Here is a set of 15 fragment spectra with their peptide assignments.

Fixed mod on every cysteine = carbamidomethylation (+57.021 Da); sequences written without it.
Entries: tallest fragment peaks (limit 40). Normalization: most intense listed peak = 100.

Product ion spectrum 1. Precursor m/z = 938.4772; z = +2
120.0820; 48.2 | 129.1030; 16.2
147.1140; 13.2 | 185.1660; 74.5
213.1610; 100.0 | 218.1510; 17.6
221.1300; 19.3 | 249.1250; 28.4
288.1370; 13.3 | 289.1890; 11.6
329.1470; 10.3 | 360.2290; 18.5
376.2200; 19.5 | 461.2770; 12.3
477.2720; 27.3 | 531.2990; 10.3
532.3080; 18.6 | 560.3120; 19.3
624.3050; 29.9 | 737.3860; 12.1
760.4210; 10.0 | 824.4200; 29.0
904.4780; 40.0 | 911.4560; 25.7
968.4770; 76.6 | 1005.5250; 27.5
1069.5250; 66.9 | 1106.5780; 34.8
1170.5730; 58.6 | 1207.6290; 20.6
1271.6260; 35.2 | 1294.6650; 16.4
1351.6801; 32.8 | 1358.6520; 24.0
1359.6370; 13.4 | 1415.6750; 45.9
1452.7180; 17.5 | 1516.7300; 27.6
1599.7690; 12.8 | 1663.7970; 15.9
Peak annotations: 147.11 (y1), 218.15 (y2), 289.19 (y3), 376.22 (y4), 477.27 (y5), 624.31 (y6), 737.39 (y7), 824.42 (y8), 911.46 (y9), 968.48 (y10), 1069.53 (y11), 1170.57 (y12), 1271.63 (y13), 1358.65 (y14), 1415.68 (y15), 1516.73 (y16), 1663.80 (y17), 213.16 (b2), 360.23 (b3), 461.28 (b4), 129.10 (y1-18), 760.42 (y8-64), 904.48 (y10-64), 1005.53 (y11-64), 1106.58 (y12-64), 1207.63 (y13-64), 1351.68 (y15-64), 1452.72 (y16-64), 185.17 (a2), 221.13 (internal FT-28), 249.13 (internal FT), 120.08 (immonium F)
Proposed sequence: IVFTGSTTTGSSIM[Oxidation]TSAAK, near certain
Species: Arabidopsis thaliana

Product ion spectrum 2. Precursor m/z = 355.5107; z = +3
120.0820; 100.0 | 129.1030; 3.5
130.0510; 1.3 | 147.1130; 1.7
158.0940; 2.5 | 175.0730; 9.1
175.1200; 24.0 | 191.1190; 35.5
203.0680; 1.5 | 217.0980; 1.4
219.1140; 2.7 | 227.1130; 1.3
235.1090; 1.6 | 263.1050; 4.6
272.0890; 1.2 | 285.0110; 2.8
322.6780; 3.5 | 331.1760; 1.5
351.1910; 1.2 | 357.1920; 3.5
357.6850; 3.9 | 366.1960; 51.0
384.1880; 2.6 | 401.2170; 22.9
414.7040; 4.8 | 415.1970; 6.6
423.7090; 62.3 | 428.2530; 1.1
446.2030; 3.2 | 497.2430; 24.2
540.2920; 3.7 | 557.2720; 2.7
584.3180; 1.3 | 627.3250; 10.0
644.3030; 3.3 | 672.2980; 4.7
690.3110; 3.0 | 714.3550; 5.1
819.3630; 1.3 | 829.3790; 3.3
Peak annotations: 175.12 (y1), 401.22 (y3), 322.68 (y5^2+), 366.20 (y6^2+), 423.71 (y7^2+), 497.24 (y8^2+), 219.11 (b2), 158.09 (y1-17), 384.19 (y3-17), 540.29 (y4-17), 627.33 (y5-17), 714.36 (y6-17), 357.19 (y6-18^2+), 357.69 (y6-17^2+), 829.38 (y7-17), 414.70 (y7-18^2+), 415.20 (y7-17^2+), 191.12 (a2), 175.07 (internal SS), 203.07 (internal DS), 235.11 (internal FD-28), 263.11 (internal FD), 331.18 (internal SSR), 446.20 (internal DSSR), 120.08 (immonium F)
Proposed sequence: AFDSSRPER, near certain

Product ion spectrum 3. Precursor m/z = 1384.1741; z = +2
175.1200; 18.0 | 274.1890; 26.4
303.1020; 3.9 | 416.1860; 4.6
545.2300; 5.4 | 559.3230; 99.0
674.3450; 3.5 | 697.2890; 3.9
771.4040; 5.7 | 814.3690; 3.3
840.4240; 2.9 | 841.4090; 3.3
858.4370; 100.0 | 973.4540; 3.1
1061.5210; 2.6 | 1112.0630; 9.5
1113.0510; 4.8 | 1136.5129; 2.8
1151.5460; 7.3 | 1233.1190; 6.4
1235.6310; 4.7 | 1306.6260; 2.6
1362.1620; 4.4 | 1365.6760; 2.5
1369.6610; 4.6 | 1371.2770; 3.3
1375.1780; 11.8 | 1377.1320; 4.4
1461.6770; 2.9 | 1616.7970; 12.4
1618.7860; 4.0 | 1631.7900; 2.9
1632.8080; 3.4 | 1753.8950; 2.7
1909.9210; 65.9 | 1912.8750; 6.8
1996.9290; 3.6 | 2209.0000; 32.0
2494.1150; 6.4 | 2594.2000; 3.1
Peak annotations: 175.12 (y1), 274.19 (y2), 559.32 (y5), 674.35 (y6), 771.40 (y7), 858.44 (y8), 973.45 (y9), 1136.51 (y10), 1306.63 (y12), 1616.80 (y15), 1061.52 (y19^2+), 1112.06 (y20^2+), 1233.12 (y22^2+), 303.10 (b2), 416.19 (b3), 545.23 (b4), 1151.55 (b9), 1461.68 (b12), 1631.79 (b14), 1909.92 (b16), 1996.93 (b17), 2209.00 (b19), 2494.12 (b22), 840.42 (y8-18), 841.41 (y8-17), 814.37 (b7-18), 1375.18 (prec-18^2+)
Proposed sequence: [Acetyl]-MELETSVYRPNVAVYDSPDGVEVR, near certain
Species: Arabidopsis thaliana

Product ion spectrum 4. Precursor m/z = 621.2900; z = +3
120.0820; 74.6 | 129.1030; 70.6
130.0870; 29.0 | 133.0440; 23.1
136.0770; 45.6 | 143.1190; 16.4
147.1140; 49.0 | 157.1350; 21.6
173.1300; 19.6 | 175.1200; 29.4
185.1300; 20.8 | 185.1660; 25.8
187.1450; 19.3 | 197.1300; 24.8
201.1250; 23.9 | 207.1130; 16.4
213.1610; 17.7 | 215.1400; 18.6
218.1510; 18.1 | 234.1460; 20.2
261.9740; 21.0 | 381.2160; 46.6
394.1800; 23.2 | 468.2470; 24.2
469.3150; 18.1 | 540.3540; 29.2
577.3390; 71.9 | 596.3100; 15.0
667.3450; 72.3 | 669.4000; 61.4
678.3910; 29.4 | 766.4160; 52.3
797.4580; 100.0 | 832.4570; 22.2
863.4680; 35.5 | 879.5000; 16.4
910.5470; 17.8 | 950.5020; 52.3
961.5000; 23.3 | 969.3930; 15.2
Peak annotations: 147.11 (y1), 218.15 (y2), 381.22 (y3), 468.25 (y4), 596.31 (y5), 667.35 (y6), 766.42 (y7), 879.50 (y8), 394.18 (b3), 129.10 (y1-18), 130.09 (y1-17), 201.13 (y2-17), 120.08 (immonium F), 133.04 (immonium C(cam)), 136.08 (immonium Y)
Proposed sequence: M[Oxidation]FVADGGECLVAQSYAK, near certain

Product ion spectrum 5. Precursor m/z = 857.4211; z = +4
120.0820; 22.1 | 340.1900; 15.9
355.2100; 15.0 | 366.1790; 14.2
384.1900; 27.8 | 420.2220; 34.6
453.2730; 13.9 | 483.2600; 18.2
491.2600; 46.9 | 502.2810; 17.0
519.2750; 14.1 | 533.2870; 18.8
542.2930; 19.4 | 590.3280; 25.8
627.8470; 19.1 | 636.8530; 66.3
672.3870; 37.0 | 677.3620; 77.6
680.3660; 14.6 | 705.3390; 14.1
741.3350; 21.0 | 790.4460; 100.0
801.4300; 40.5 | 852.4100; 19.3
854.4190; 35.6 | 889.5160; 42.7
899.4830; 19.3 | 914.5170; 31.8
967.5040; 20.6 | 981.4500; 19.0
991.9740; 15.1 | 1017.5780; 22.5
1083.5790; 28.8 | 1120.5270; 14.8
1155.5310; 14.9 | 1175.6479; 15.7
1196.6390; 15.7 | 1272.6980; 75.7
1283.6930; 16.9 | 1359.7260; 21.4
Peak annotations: 355.21 (y3), 502.28 (y4), 672.39 (y6), 801.43 (y7), 914.52 (y8), 741.34 (b6), 854.42 (b7), 967.50 (b8), 991.97 (b16^2+), 1120.53 (b18^2+), 120.08 (immonium F)
Proposed sequence: GWRPDEILTQYGGHWWQECLLEGLFHAK, very likely

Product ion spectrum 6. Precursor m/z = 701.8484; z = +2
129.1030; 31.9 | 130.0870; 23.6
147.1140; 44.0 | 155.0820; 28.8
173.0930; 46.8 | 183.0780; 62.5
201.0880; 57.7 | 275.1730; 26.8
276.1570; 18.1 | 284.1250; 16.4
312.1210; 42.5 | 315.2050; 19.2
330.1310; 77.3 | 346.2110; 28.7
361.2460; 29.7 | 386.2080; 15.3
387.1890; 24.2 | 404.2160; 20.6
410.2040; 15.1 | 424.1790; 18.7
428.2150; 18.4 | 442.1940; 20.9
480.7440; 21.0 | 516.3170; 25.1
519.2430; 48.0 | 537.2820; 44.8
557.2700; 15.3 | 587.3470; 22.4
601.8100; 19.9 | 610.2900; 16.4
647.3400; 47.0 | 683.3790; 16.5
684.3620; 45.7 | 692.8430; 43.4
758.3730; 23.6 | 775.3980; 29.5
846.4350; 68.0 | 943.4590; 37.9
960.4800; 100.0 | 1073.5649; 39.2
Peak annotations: 147.11 (y1), 276.16 (y2), 404.22 (y3), 519.24 (y4), 647.34 (y5), 775.40 (y6), 846.44 (y7), 960.48 (y8), 480.74 (y8^2+), 1073.56 (y9), 537.28 (y9^2+), 601.81 (y10^2+), 201.09 (b2), 330.13 (b3), 129.10 (y1-18), 130.09 (y1-17), 386.21 (y3-18), 387.19 (y3-17), 758.37 (y6-17), 943.46 (y8-17), 183.08 (b2-18), 312.12 (b3-18), 610.29 (b6-18), 173.09 (a2), 692.84 (prec-18^2+), 428.22 (internal AELN)
Proposed sequence: EAELNAQKDQEK, near certain

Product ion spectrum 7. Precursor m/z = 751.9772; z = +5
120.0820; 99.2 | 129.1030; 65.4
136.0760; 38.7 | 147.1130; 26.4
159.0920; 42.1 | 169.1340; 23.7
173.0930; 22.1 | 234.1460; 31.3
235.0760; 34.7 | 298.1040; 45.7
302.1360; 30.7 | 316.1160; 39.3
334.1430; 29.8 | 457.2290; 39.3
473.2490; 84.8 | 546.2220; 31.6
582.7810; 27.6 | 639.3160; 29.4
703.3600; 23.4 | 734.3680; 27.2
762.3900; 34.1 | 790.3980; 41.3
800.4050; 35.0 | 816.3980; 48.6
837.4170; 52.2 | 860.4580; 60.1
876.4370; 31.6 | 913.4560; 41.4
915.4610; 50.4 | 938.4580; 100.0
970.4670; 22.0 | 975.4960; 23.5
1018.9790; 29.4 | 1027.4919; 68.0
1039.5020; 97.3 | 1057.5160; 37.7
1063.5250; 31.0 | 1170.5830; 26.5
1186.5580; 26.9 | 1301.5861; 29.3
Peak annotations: 473.25 (y4), 816.40 (y9), 913.46 (y10), 457.23 (y10^2+), 970.47 (y11), 1027.49 (y12), 582.78 (y13^2+), 762.39 (y16^2+), 860.46 (y18^2+), 1063.53 (y22^2+), 302.14 (b3), 639.32 (b6), 915.46 (b8), 1018.98 (b18^2+), 173.09 (internal TA), 120.08 (immonium F), 136.08 (immonium Y), 159.09 (immonium W)
Proposed sequence: VSDVHTLYWEQSGKPDGHPVVFLHGGPGGGTAPSNR, very likely

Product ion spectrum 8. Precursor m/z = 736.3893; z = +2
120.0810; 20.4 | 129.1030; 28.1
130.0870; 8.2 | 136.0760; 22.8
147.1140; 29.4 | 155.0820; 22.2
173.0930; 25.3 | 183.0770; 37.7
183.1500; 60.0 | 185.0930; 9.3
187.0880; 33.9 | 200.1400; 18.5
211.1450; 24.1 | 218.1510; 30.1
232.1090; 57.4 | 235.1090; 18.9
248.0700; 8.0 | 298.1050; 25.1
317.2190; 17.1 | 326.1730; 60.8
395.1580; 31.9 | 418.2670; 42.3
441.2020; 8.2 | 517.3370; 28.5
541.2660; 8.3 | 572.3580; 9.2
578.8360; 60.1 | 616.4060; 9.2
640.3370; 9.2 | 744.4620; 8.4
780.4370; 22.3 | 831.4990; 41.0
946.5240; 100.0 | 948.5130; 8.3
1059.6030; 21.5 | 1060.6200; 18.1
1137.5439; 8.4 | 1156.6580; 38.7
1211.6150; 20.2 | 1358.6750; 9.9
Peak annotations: 147.11 (y1), 218.15 (y2), 317.22 (y3), 418.27 (y4), 517.34 (y5), 616.41 (y6), 744.46 (y7), 831.50 (y8), 946.52 (y9), 1059.60 (y10), 1156.66 (y11), 578.84 (y11^2+), 129.10 (y1-18), 130.09 (y1-17), 200.14 (y2-18), 183.08 (b2-18), 298.11 (b3-18), 395.16 (b4-18), 1137.54 (b11-18), 173.09 (a2), 183.15 (internal PL-28), 211.15 (internal PL), 326.17 (internal DPL), 441.20 (internal DPLD), 541.27 (internal PLDSQ), 640.34 (internal PLDSQV)
Proposed sequence: EADPLDSQVVTVAK, near certain

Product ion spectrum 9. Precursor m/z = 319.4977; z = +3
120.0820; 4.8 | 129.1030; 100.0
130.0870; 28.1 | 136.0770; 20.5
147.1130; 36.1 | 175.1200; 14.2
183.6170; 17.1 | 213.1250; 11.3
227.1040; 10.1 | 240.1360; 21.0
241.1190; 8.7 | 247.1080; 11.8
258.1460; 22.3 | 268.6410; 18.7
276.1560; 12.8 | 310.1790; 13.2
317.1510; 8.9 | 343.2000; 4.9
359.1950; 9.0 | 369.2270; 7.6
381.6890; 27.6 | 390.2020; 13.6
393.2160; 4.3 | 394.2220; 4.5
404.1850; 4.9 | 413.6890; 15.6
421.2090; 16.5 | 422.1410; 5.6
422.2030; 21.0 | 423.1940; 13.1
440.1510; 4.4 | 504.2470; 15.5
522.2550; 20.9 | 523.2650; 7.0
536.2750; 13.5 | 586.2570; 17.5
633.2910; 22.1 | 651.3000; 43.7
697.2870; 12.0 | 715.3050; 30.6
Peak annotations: 147.11 (y1), 276.16 (y2), 423.19 (y3), 586.26 (y4), 715.31 (y5), 422.20 (y6^2+), 129.10 (y1-18), 130.09 (y1-17), 258.15 (y2-18), 359.20 (y3-64), 522.26 (y4-64), 651.30 (y5-64), 697.29 (y5-18), 390.20 (y6-64^2+), 413.69 (y6-17^2+), 421.21 (internal KEY), 422.14 (internal EYM[Oxidation]-18), 440.15 (internal EYM[Oxidation]), 136.08 (immonium Y)
Proposed sequence: IKEYM[Oxidation]EK, very likely; KEYEM[Oxidation]LK, long shot

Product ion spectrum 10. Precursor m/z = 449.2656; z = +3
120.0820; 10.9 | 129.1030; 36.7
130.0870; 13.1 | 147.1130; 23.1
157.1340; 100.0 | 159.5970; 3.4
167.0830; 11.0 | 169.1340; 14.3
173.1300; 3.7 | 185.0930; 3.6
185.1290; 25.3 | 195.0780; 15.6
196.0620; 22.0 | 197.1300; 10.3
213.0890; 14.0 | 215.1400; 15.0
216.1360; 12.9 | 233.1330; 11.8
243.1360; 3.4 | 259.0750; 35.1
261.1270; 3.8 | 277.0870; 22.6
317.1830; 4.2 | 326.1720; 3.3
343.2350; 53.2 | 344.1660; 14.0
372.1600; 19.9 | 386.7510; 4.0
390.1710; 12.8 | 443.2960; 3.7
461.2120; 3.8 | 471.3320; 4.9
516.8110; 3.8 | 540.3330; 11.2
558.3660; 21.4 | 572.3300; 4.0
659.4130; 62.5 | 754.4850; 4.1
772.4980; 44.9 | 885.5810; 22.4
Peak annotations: 147.11 (y1), 343.24 (y3), 471.33 (y4), 558.37 (y5), 659.41 (y6), 772.50 (y7), 386.75 (y7^2+), 885.58 (y8), 443.30 (y8^2+), 516.81 (y9^2+), 185.13 (b2), 461.21 (b4), 129.10 (y1-18), 130.09 (y1-17), 754.49 (y7-18), 572.33 (y10-18^2+), 157.13 (a2), 169.13 (internal PV-28), 197.13 (internal PV), 215.14 (internal LT), 216.14 (internal SK), 233.13 (internal M[Oxidation]I-28), 243.14 (internal LE), 259.08 (internal EM[Oxidation]-18), 261.13 (internal M[Oxidation]I), 277.09 (internal EM[Oxidation]), 317.18 (internal TSK), 372.16 (internal LEM[Oxidation]-18), 390.17 (internal LEM[Oxidation])
Proposed sequence: ALEM[Oxidation]ILTSKPVK, near certain

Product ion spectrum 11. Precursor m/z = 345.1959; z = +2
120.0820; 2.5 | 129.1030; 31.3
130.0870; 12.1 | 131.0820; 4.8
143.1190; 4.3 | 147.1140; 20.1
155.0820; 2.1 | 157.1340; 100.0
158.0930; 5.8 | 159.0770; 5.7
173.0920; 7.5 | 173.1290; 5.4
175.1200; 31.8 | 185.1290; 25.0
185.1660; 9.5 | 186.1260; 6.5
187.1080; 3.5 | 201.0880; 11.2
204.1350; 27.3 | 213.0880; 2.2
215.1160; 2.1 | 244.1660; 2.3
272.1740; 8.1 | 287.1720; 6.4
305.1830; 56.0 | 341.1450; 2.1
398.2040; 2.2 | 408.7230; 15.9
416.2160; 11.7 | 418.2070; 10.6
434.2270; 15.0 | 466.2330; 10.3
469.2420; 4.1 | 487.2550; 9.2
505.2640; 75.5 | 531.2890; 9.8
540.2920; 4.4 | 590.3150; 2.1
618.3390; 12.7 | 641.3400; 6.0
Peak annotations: 147.11 (y1), 204.14 (y2), 305.18 (y3), 434.23 (y4), 505.26 (y5), 185.13 (b2), 129.10 (y1-18), 130.09 (y1-17), 186.13 (y2-18), 187.11 (y2-17), 287.17 (y3-18), 416.22 (y4-18), 487.26 (y5-18), 157.13 (a2), 131.08 (internal TG-28), 159.08 (internal TG), 173.09 (internal AE-28), 201.09 (internal AE)
Proposed sequence: ALAETGK, near certain

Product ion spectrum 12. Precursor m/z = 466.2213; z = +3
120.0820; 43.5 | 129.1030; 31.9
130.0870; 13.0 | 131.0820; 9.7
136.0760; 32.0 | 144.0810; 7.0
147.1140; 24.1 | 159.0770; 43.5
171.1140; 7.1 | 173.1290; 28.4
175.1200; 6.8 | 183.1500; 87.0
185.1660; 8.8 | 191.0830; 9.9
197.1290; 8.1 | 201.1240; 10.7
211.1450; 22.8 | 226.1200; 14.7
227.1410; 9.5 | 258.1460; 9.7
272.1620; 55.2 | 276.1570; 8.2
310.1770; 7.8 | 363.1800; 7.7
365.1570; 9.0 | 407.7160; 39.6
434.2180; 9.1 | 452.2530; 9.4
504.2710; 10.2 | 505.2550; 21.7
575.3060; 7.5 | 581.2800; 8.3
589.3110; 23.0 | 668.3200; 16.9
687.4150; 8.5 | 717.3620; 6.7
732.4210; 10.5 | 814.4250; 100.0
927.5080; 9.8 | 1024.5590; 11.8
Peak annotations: 147.11 (y1), 276.16 (y2), 504.27 (y4), 575.31 (y5), 129.10 (y1-18), 130.09 (y1-17), 258.15 (y2-18), 159.08 (a2), 120.08 (immonium F)
Proposed sequence: DADKMNFADIEK, very likely

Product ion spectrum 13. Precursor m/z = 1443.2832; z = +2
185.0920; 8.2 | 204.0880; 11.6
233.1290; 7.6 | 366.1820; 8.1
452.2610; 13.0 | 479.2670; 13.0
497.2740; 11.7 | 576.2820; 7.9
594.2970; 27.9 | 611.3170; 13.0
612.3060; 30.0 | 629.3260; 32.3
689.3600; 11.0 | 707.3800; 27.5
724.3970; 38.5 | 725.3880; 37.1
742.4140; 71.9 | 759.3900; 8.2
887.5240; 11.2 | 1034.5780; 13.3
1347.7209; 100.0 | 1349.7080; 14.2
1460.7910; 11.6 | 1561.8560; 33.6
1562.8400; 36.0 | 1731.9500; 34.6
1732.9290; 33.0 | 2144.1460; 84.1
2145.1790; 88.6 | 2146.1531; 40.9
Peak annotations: 887.52 (y8), 1034.58 (y9), 1347.72 (y12), 1460.79 (y13), 1561.86 (y14), 1731.95 (y16), 2144.15 (y20), 629.33 (b7), 742.41 (b8), 497.27 (b6-18), 611.32 (b7-18), 612.31 (b7-17), 724.40 (b8-18), 725.39 (b8-17), 185.09 (internal PS)
Proposed sequence: AGATTLNIPDTVGITLPSEFGQLITDLK, very likely

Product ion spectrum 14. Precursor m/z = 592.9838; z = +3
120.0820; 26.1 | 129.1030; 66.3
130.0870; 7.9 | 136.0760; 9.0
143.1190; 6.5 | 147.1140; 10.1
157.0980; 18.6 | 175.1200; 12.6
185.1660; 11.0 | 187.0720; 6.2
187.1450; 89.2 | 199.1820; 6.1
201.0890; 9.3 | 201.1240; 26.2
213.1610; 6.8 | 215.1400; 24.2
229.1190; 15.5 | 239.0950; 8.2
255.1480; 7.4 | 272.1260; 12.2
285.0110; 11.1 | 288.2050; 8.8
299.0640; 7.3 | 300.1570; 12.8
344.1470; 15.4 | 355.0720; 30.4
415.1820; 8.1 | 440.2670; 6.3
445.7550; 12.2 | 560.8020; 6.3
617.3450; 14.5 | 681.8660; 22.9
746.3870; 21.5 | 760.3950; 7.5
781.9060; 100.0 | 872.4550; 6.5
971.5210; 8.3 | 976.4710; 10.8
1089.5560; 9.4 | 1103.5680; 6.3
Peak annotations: 175.12 (y1), 440.27 (y4), 445.76 (y7^2+), 560.80 (y9^2+), 617.35 (y10^2+), 681.87 (y11^2+), 746.39 (y12^2+), 781.91 (y13^2+), 215.14 (b2), 255.15 (y2-17), 1103.57 (y9-17), 187.15 (a2), 201.09 (internal AE), 120.08 (immonium F)
Proposed sequence: TLAEELTEFRFPAPR, near certain

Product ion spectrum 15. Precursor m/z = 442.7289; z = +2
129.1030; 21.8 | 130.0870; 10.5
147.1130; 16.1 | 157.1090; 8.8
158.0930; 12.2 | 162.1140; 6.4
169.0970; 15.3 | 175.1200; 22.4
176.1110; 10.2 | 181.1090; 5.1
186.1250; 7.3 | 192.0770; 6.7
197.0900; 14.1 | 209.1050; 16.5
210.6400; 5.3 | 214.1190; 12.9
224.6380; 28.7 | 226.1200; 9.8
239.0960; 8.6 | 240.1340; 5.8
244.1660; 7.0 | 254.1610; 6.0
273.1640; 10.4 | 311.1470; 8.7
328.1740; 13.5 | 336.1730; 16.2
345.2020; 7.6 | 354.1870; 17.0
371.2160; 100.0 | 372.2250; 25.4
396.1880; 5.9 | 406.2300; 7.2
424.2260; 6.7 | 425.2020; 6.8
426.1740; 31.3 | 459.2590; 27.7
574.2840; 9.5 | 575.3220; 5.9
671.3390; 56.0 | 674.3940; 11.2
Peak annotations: 147.11 (y1), 372.23 (y3), 459.26 (y4), 574.28 (y5), 671.34 (y6), 336.17 (y6^2+), 214.12 (b2), 129.10 (y1-18), 130.09 (y1-17), 197.09 (b2-17), 186.13 (a2)
Proposed sequence: VNPDSPQK, near certain

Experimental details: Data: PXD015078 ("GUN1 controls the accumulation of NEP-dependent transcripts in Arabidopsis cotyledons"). The analysed material came from Arabidopsis thaliana. Soluble proteins from ground 6 DAS seedlings in HEPES buffer, short SDS-PAGE, in-gel trypsin digestion; nanoLC on a 40 cm C18 column, 60 min gradient, Q Exactive HF DDA (top 30). Cleaved with trypsin.